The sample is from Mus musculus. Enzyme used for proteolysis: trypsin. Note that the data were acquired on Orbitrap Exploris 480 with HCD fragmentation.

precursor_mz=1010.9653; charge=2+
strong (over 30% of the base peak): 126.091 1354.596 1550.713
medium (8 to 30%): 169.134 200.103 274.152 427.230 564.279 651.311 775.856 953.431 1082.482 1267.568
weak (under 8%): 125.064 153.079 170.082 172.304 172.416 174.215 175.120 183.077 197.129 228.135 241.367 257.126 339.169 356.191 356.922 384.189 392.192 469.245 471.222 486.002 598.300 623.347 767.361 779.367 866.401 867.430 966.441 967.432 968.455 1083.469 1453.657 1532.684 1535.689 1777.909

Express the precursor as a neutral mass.
2019.916 Da, the result of (m/z minus 1.00728) times 2.

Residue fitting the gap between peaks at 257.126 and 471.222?
Observed 214.096, residue mass 214.095, matched to lysine (K) with malonylation.

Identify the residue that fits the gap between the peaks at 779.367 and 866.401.
Here the gap is 87.034, a match for serine (S) with its residue mass of 87.032.

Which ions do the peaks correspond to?
| m/z | ion |
|---|---|
| 169.13 | internal-PV-CO |
| 175.12 | y1 |
| 183.08 | b2-NH3 |
| 197.13 | internal-PV |
| 200.10 | b2 |
| 257.13 | b3 |
| 469.25 | internal-PVSGQ |
| 471.22 | b4 |
| 564.28 | y4 |
| 651.31 | y5 |
| 775.86 | y14^2 |
| 779.37 | y6 |
| 866.40 | y7 |
| 953.43 | y8 |
| 966.44 | y17-H2O^2 |
| 1082.48 | y9 |
| 1267.57 | y11 |
| 1354.60 | y12 |
| 1453.66 | y13 |
| 1532.68 | y14-H2O |
| 1550.71 | y14 |

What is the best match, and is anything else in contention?
AQGK[Malonyl]PVSGQESSQSPYER
How sure: very strong
Runners-up: none found